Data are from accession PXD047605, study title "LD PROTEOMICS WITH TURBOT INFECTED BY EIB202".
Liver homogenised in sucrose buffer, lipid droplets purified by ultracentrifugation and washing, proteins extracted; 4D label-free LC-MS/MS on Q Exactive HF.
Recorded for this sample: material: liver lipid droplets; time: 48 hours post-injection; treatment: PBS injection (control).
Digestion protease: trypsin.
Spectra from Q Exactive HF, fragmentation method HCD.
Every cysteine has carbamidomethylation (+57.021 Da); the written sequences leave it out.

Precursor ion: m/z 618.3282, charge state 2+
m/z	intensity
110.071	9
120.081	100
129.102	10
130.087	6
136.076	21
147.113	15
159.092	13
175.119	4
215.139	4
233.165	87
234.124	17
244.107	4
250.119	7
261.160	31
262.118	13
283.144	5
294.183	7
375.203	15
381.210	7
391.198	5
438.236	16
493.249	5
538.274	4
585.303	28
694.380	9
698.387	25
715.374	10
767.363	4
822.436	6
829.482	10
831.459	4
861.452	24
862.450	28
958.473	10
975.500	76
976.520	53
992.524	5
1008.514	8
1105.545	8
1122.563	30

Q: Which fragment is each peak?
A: 120.081 [F immonium] | 129.102 [y1-18] | 130.087 [y1-17] | 136.076 [Y immonium] | 147.113 [y1] | 233.165 [a2] | 234.124 [internal FN-28] | 261.160 [b2] | 262.118 [internal FN] | 294.183 [y2] | 375.203 [b3] | 381.210 [y3] | 391.198 [internal NYL] | 438.236 [y4] | 585.303 [y5] | 698.387 [y6] | 861.452 [y7] | 958.473 [y8-17] | 975.500 [y8] | 1105.545 [y9-17] | 1122.563 [y9]

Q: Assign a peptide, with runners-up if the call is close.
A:
* IFNYLFGSFK (0.99)

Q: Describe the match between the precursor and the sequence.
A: The calculated m/z equals 618.3266; accordingly, the error equals +2.6 ppm.

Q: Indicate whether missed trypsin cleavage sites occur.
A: Missed cleavages: none.

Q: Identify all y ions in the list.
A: y1, y2, y3, y4, y5, y6, y7, y8 and y9.